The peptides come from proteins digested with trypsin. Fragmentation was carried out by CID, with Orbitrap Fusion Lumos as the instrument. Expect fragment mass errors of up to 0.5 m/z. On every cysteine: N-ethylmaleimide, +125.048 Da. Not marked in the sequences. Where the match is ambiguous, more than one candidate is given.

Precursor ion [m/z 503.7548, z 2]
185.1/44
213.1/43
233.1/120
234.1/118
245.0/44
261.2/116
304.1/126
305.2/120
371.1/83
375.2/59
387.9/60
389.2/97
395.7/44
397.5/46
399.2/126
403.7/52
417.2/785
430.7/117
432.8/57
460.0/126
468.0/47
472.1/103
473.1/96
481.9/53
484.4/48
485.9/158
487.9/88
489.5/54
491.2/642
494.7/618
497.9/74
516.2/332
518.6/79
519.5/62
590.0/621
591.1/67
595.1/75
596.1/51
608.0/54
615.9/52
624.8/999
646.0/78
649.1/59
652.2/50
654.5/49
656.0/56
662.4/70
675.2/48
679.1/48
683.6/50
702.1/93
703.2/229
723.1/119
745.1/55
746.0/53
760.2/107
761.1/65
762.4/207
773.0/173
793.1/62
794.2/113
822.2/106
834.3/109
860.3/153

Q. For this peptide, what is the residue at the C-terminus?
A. K, lysine.

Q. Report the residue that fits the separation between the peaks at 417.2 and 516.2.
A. gap=99.0; residue=valine (V); residue mass=99.1

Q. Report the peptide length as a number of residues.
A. 9 amino acid residues.

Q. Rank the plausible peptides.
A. GDMLVWASK (almost certain)

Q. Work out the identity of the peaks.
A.
304.1,b3
399.2,b4-H2O
417.2,b4
491.2,y4
494.7,p-H2O 2+
516.2,b5
590.0,y5
591.1,y5 13C
702.1,b6
703.2,y6
834.3,y7
860.3,b8

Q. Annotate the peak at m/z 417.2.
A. The ion at m/z 417.2 is b4, corresponding to the first 4 residues (GDML), charge 1+.

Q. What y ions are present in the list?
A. y4, y5, y6 and y7.

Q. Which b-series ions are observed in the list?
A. b3, b4, b5, b6 and b8.

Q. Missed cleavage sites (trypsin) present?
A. None.